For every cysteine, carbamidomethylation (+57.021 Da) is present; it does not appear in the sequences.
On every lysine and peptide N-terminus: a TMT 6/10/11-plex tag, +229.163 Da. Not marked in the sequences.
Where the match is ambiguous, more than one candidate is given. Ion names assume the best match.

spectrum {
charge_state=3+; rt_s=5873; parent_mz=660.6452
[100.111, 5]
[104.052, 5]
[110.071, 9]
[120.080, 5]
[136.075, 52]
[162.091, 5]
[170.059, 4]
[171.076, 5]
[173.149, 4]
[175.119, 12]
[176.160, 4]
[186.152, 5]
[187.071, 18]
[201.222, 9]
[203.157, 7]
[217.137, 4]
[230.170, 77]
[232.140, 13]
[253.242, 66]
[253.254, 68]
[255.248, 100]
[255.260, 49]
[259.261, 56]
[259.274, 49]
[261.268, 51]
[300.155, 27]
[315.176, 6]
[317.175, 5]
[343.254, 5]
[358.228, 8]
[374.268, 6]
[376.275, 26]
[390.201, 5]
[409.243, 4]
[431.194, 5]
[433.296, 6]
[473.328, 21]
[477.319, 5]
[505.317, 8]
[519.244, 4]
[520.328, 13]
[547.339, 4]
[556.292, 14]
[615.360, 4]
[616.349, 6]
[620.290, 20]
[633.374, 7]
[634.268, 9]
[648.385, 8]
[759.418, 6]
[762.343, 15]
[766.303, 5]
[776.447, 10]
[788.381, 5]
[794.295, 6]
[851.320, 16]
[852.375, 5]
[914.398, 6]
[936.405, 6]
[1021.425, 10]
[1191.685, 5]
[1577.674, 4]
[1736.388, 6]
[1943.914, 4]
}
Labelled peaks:
  136.075 imm Y
  230.170 whole tag
  376.275 y1
  390.201 b1
  505.317 y2
  519.244 b2
  615.360 y3-H2O
  616.349 y3-NH3
  633.374 y3
  634.268 b3
  766.303 a4
  794.295 b4
  851.320 b5
  1021.425 b7
Sequence: CEDCGLGYYQEK
Probability: 90%
Modified residues: only the fixed ones | Chemical formula: C79[13C]8H132N18[15N]2O28S2 | Mass error: -1.7 ppm | Cleavages seen: 9 of 11 | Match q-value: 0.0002 | Source protein: Uncharacterized protein (MGAL_10B058600, A0A8B6F3H4) | Residues the ladder does not order: L6-G7

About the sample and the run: The sample was sourced from Mytilus galloprovincialis. Sample details: material: oocytes; multiplexed conditions: seawater control, DMSO 1.5 M, ethylene glycol 1.5 M, each cryoprotectant with flash freezing or monitored slow freezing; fraction: 3. Digestion of the proteins employed trypsin. Spectrometer: LTQ Orbitrap Elite.